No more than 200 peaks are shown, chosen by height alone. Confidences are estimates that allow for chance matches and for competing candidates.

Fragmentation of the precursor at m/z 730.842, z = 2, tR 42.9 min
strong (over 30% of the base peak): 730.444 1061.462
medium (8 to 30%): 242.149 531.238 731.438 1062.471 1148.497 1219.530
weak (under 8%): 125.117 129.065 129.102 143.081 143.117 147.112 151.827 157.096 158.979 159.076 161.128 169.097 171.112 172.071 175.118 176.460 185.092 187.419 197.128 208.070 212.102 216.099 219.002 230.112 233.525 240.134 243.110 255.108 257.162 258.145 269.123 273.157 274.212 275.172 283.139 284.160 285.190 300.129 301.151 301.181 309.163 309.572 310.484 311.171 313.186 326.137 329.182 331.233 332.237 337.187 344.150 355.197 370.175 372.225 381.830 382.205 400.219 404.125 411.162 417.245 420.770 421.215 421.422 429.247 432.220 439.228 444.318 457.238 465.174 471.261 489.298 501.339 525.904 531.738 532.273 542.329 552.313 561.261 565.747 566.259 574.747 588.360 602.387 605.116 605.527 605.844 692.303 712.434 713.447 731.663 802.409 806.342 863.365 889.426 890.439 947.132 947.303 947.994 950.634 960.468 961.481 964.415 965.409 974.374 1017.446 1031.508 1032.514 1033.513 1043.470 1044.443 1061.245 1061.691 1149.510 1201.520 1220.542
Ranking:
#1 AAVASPTGNC(+57.02)DLER, 0.99
PTMs: carbamidomethylation on C10
Molecular formula: C58H97N19O23S
Calculated mass: 1459.6725 Da
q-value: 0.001
Protein: Long-chain fatty acid transport protein 4 (SLC27A4, Q6P1M0)
Residues: 551-564
Organism: Homo sapiens
Measured neutral mass: 1459.669 Da
Residues the ladder does not order: L12-E13
Identified fragments: 175.12: y1; 417.25: y3; 532.27: y4; 692.30: y5; 806.34: y6; 863.37: y7; 964.42: y8; 1061.46: y9; 531.24: y9++; 1148.50: y10; 574.75: y10++; 1219.53: y11; 143.08: b2; 242.15: b3; 313.19: b4; 400.22: b5; 1044.44: b11; 565.75: y10-H2O++; 1201.52: y11-H2O; 382.21: b5-H2O; 285.19: a4; 372.23: a5; 143.12: int(AV-CO); 157.10: int(SP-CO); 159.08: int(AS); 171.11: int(AV); 172.07: int(GN); 185.09: int(SP); 240.13: int(VAS-H2O); 258.15: int(VAS); 329.18: int(AVAS); 355.20: int(VASP); 531.74: y9++ isotope; 965.41: y8 isotope; 1062.47: y9 isotope; 1149.51: y10 isotope; 1220.54: y11 isotope

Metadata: Organism(s): Homo sapiens. Digestion enzyme: trypsin. Tandem mass spectra were obtained on Q Exactive by means of HCD fragmentation.